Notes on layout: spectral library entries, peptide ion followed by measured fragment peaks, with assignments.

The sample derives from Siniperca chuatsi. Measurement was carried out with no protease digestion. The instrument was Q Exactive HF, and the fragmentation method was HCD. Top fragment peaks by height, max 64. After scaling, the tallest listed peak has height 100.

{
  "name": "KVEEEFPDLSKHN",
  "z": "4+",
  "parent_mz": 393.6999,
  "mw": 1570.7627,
  "ms2": [[102.055, 9, "imm E"], [103.055, 4], [110.071, 5, "imm H"], [111.026, 4], [116.071, 5], [120.071, 3], [120.081, 71, "imm F"], [127.022, 3], [127.033, 54], [127.043, 3], [128.107, 2], [129.103, 27], [133.061, 2, "y1"], [136.076, 7], [140.070, 2], [141.048, 6], [156.059, 5], [168.065, 2], [170.092, 35], [173.128, 2], [175.111, 4], [183.112, 3], [183.150, 3], [185.038, 4], [185.092, 4], [186.124, 2], [189.073, 2], [193.122, 5], [200.049, 8], [201.123, 4], [202.064, 100], [203.102, 10], [204.134, 7], [207.084, 4], [213.087, 5], [216.574, 4], [219.150, 13], [225.093, 3], [226.155, 5], [228.081, 2], [231.098, 4], [253.090, 4, "y2-NH3"], [270.120, 5, "y2"], [320.155, 8], [332.229, 3], [336.124, 13], [339.203, 3, "b3-H2O"], [350.191, 13], [365.210, 3], [376.167, 5], [396.429, 2], [405.709, 12, "y7++"], [479.750, 2], [486.246, 3], [500.284, 3], [538.304, 2], [547.308, 14], [548.300, 2], [597.289, 2, "b5-H2O"], [598.320, 2], [615.300, 3, "b5"], [713.358, 3, "y6"], [868.462, 3], [996.551, 2]]
}
Match confidence: firm, 99%